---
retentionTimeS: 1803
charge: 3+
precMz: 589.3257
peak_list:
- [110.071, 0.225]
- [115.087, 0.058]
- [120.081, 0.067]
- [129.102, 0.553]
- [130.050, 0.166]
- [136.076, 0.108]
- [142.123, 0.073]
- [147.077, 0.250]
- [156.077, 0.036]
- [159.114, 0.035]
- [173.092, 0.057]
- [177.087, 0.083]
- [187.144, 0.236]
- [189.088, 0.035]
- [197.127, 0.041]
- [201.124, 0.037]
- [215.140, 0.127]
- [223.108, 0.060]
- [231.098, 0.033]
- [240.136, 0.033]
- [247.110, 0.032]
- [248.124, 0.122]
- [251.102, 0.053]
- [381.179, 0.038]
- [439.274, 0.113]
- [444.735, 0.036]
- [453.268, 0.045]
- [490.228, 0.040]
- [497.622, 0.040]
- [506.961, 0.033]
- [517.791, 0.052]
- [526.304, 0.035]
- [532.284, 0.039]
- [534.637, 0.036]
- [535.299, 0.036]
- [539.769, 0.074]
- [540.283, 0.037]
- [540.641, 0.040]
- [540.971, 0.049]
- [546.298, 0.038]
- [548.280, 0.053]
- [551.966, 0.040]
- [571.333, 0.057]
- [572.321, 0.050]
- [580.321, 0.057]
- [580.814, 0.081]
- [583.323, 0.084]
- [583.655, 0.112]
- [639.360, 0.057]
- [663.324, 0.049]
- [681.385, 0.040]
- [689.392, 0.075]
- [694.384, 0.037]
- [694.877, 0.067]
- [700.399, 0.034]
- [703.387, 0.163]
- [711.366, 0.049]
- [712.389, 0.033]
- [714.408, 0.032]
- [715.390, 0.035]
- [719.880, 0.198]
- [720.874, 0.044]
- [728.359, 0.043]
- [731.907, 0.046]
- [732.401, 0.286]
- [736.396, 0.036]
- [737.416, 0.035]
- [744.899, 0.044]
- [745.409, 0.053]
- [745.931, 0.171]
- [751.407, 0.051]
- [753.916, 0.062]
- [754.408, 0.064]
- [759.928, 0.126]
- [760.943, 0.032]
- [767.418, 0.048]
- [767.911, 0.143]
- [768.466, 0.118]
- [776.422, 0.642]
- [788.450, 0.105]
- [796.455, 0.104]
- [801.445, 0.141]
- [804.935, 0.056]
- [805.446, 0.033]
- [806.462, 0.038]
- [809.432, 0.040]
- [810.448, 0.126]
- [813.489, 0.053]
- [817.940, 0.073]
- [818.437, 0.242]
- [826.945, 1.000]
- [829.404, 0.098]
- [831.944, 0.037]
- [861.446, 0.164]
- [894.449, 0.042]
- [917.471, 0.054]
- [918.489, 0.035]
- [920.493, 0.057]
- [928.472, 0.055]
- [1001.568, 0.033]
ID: ITILRGNHESRQITQ
Match confidence: 80%
Could also be: ITLIRGNHESRQITQ (confidence 10%)
Mass alone cannot separate the I and L versions.
Neutral mass: 1764.955 Da
Peaks accounted for (first sequence): 147.077 y1 +Q; 248.124 y2 +T; 732.401 y6; 861.446 y7 +E; 719.880 y12++; 776.422 y13++ +I; 826.945 y14++ +T; 215.140 b2 +IT; 768.466 b7; 453.268 b8++ +H; 517.791 b9++ +E; 639.360 b11++ +SR; 703.387 b12++ +Q; 759.928 b13++ +I; 810.448 b14++ +T; 130.050 y1-NH3; 231.098 y2-NH3; 711.366 y12-NH3++; 767.418 y13-H2O++; 767.911 y13-NH3++; 817.940 y14-H2O++; 818.437 y14-NH3++; 197.127 b2-H2O; 694.384 b12-H2O++; 694.877 b12-NH3++; 801.445 b14-H2O++; 187.144 a2; 583.323 precursor-H2O+++; 583.655 precursor-NH3+++; 110.071 imm H

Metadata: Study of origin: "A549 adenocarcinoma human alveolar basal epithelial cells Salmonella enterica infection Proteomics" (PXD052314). Organisms in this study: Escherichia coli and Homo sapiens. Experimental condition: strain: A549; material: cells. The peptides went into the measurement without being digested by a protease. MS instrument: Orbitrap Exploris 480 | fragmentation: HCD.